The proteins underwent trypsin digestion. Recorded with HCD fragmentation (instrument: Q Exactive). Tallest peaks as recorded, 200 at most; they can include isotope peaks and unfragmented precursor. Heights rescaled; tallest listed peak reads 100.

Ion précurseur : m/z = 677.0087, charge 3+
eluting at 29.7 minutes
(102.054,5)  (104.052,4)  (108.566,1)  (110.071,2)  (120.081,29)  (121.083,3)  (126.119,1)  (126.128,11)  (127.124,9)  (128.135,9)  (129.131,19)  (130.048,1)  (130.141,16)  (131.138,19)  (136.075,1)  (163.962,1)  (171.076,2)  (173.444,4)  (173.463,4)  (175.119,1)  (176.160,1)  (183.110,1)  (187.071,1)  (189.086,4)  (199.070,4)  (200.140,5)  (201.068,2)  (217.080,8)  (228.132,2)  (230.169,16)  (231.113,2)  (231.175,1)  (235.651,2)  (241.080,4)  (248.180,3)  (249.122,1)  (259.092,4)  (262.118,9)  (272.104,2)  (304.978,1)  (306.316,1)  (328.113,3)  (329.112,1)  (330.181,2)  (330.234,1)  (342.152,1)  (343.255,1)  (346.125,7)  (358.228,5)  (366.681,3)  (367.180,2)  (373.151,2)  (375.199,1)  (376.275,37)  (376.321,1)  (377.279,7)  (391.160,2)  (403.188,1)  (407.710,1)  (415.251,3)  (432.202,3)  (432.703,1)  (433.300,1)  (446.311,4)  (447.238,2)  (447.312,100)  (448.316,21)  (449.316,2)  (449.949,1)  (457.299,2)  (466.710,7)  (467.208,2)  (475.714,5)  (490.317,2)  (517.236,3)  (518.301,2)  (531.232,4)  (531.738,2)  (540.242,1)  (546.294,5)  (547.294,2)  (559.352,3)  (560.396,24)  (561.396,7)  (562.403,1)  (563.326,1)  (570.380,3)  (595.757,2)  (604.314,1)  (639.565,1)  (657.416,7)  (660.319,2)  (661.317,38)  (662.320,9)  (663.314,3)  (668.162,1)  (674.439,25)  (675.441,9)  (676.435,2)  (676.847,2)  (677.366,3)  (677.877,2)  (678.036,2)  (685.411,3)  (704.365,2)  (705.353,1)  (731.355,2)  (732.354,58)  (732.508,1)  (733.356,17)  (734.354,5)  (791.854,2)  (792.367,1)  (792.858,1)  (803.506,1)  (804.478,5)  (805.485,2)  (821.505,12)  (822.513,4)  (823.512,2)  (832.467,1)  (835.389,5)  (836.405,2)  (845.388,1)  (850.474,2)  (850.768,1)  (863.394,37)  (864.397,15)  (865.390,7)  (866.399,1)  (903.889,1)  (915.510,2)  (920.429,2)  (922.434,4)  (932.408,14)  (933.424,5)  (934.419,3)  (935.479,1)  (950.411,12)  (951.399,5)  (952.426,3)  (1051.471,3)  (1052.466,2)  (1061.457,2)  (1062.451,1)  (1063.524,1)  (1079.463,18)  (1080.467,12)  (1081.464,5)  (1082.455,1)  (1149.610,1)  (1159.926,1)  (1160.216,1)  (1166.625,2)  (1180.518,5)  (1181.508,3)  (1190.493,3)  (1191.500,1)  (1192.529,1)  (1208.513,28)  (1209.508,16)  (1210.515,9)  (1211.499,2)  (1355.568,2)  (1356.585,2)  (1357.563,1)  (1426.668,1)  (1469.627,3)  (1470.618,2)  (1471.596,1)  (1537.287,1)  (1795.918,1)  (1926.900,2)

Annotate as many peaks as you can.
- y1, 376.275
- y2, 447.312
- y3, 560.396
- y4, 674.439
- y5, 821.505
- y8, 1166.625
- y13++, 836.405
- b1, 358.228
- b2, 415.251
- b3, 546.294
- b4, 661.317
- b5, 732.354
- b6, 863.394
- b8, 1079.463
- b9, 1208.513
- b10, 1355.568
- b11, 1469.627
- y4-NH3, 657.416
- y5-NH3, 804.478
- b6-H2O, 845.388
- b7-H2O, 932.408
- b8-H2O, 1061.457
- b9-H2O, 1190.493
- a1, 330.234
- a3, 518.301
- a8, 1051.471
- a9, 1180.518
- internal DA, 187.071
- internal SE-CO, 189.086
- internal SE-H2O, 199.070
- internal NI-CO, 200.140
- internal SE, 217.080
- internal NI, 228.132
- internal EE-H2O, 241.080
- internal EE, 259.092
- internal FN, 262.118
- internal SEE-H2O, 328.113
- internal SEE, 346.125
- internal EFN-H2O, 373.151
- internal FNI, 375.199
- internal EFN, 391.160
- imm E, 102.054
- imm M, 104.052
- imm F, 120.081
- tag ion, 230.169
- tag reporter, 126.119
- tag reporter, 126.128
- tag reporter, 127.124
- tag reporter, 128.135
- tag reporter, 129.131
- tag reporter, 130.141
- tag reporter, 131.138
- imm F iso1, 121.083
- tag ion iso1, 231.175
- y1 iso1, 377.279
- y2 iso1, 448.316
- y2 iso2, 449.316
- b3 iso1, 547.294
- y3 iso1, 561.396
- y3 iso2, 562.403
- b4 iso1, 662.320
- y4 iso1, 675.441
- b5 iso1, 733.356
- b5 iso2, 734.354
- y5-NH3 iso1, 805.485
- y5 iso1, 822.513
- y5 iso2, 823.512
- b6 iso1, 864.397
- a8 iso1, 1052.466
- b8-H2O iso1, 1062.451
- b8 iso1, 1080.467
- b8 iso2, 1081.464
- b9-H2O iso1, 1191.500
- b9 iso1, 1209.508
- b9 iso2, 1210.515
- b11 iso1, 1470.618

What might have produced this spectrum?
[+229.1629]-QGMDAMSEEFNIAK[+229.1629]
Est. probability: 99%
Not ruled out: none